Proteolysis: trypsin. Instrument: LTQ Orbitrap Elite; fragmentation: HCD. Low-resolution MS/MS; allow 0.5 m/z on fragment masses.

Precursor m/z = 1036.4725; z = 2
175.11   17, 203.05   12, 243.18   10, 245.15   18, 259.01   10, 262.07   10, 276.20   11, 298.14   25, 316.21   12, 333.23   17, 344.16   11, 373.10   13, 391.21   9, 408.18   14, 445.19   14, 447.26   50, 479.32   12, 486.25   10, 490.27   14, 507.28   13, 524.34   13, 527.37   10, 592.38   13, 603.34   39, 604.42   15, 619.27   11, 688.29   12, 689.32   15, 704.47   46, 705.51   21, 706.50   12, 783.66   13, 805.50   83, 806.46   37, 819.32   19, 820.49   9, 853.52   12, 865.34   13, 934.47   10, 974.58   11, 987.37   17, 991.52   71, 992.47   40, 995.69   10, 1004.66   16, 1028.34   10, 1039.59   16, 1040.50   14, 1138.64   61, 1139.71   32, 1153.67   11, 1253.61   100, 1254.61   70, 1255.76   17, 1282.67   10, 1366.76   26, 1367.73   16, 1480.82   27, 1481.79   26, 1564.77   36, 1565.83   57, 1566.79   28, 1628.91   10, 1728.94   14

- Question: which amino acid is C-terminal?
  Arginine, symbol R.

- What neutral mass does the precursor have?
  2070.930 Da, found by subtracting 1.00728 from the m/z and multiplying the difference by 2.

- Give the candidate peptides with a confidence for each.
  - DSIEM[Oxidation]NLDFWTTGVNGTR	99%

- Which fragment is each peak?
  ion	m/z
y1 or a2	175.11
b2	203.05
y2	276.20
b3-18	298.14
b3	316.21
y3	333.23
b4	445.19
y4	447.26
b5	592.38
y6	603.34
y6 iso1	604.42
b6-18	688.29
b6-17	689.32
y7	704.47
y7 iso1	705.51
y8	805.50
y8 iso1	806.46
b7	819.32
b7 iso1	820.49
b8	934.47
y9-17	974.58
y9	991.52
y9 iso1	992.47
y10	1138.64
y10 iso1	1139.71
y11	1253.61
y11 iso1	1254.61
y12	1366.76
y12 iso1	1367.73
y13	1480.82
y13 iso1	1481.79

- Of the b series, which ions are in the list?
  b2, b3, b4, b5, b7 and b8.

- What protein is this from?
  Endoglucanase G (celCCG, P37700, Ruminiclostridium cellulolyticum), residues 315 to 332.

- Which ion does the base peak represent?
  It is y11 at m/z 1253.61: the last 11 residues (DFWTTGVNGTR), charge 1+.